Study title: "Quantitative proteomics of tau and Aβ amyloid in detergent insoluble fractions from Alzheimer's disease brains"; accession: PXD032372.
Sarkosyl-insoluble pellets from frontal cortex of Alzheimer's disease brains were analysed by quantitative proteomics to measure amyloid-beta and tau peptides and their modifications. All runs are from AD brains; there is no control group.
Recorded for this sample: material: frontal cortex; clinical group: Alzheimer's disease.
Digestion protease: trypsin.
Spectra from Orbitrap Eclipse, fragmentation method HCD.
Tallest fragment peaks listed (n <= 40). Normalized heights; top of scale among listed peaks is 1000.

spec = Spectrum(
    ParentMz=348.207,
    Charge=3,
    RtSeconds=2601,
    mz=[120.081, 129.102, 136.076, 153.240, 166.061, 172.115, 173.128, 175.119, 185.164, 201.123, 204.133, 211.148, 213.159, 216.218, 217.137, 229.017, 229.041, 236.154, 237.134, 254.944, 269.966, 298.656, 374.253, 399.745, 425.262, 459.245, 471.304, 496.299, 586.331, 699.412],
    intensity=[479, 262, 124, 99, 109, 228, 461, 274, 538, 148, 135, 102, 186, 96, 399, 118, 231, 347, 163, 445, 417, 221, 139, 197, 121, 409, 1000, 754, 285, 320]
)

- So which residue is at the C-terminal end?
  Arginine (R)

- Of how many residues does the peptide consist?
  Peptide length = 9 residues.

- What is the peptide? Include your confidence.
  MLVIDPAKR
Conf.: almost certain

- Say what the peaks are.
  471.30 y4; 217.14 a2; 236.15 y4^2; 699.41 y6; 586.33 y5; 175.12 y1; 399.75 y7^2; 374.25 y3